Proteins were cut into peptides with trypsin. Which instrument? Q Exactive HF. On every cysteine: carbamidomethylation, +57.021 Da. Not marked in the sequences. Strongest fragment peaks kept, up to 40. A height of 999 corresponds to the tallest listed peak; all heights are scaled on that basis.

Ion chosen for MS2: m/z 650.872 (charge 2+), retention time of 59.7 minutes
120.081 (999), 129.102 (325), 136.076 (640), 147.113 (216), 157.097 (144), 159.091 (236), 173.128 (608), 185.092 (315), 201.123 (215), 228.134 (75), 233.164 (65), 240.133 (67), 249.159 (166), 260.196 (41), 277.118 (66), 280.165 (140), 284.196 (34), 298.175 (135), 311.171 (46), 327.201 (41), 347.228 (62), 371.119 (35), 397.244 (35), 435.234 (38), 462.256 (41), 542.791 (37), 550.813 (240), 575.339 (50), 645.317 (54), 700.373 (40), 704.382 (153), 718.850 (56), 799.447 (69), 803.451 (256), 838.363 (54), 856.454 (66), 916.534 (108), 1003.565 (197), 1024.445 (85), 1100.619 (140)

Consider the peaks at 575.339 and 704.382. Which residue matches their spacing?
Gap 129.043: glutamate (E), residue mass 129.043.

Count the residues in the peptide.
12 residues in total.

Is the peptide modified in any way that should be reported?
No modifications to list.

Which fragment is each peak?
y1-H2O: 129.102
y1: 147.113
int PS-CO: 157.097
a2: 173.128
int PS: 185.092
b2: 201.123
y2: 260.196
b3-H2O: 280.165
b3: 298.175
y3: 347.228
int PSIV: 397.244
y4: 462.256
y10++: 550.813
y5: 575.339
y6: 704.382
y7: 803.451
y8: 916.534
y9: 1003.565
y10: 1100.619

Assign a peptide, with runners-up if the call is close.
1) SIPSIVELDSLK (prob. 99%)

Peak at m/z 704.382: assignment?
It is y6 at m/z 704.382: the last 6 residues (ELDSLK), charge 1+.

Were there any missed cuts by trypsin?
The peptide contains none.

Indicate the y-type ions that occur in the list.
y1, y2, y3, y4, y5, y6, y7, y8, y9 and y10.

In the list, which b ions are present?
b2 and b3.